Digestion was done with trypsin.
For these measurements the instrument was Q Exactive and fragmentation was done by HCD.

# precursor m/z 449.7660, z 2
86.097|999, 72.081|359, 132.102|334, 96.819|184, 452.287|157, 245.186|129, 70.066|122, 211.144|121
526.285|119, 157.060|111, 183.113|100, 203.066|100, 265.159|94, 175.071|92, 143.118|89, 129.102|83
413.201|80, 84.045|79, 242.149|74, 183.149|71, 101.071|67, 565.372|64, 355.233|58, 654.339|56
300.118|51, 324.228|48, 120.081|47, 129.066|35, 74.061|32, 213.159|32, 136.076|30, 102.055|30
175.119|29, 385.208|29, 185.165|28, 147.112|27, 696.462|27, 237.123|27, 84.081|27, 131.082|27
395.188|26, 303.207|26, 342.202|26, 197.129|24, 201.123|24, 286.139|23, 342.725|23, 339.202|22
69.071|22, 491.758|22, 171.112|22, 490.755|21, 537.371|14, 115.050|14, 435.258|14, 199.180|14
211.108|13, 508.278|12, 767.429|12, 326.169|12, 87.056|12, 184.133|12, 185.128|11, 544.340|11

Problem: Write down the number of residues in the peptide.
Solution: Residue count: 8.

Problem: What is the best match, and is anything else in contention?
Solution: {"SDPLLQLI": "98%"}

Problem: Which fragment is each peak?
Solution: 132.102 is y1; 245.186 is y2; 696.462 is y6; 203.066 is b2; 300.118 is b3; 413.201 is b4; 526.285 is b5; 654.339 is b6; 767.429 is b7; 355.233 is y3-H2O; 395.188 is b4-H2O; 508.278 is b5-H2O; 175.071 is a2; 385.208 is a4; 183.149 is internal PL-CO; 211.144 is internal PL; 242.149 is internal LQ; 324.228 is internal PLL; 326.169 is internal DPL; 452.287 is internal PLLQ; 565.372 is internal PLLQL; 70.066 is imm P; 84.045 is imm Q-NH3; 86.097 is imm L/I; 101.071 is imm Q

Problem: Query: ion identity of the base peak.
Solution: mz=86.097; ion=imm L/I; description=the immonium ion of leucine or isoleucine

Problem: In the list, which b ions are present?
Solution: b2, b3, b4, b5, b6 and b7.